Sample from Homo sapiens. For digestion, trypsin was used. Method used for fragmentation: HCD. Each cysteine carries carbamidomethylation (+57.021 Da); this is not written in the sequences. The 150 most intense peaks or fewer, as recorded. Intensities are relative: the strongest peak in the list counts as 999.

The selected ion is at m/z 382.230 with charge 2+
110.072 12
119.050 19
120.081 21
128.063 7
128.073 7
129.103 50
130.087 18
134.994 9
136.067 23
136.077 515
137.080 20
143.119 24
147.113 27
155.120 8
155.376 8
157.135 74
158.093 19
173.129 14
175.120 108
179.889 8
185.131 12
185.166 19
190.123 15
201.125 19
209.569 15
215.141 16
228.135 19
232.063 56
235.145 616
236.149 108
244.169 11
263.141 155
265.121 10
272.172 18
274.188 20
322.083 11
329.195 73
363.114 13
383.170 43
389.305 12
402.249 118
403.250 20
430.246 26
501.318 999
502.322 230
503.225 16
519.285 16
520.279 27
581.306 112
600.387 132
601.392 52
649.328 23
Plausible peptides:
#1 YVVQVR | confident, 98%
Modifications: none
Molecular formula: C35H58N10O9
Calculated monoisotopic mass: 762.4388 Da
Matched intensity: 78%
Order not shown by the fragments: none
Peak labels:
501.318 y4
235.145 a2
136.077 imm. Y
502.322 y4 M+1
263.141 b2
600.387 y5
402.249 y3
175.120 y1
236.149 a2 M+1
601.392 y5 M+1
403.250 y3 M+1
137.080 imm. Y M+1
274.188 y2
228.135 int(VQ)
158.093 y1-NH3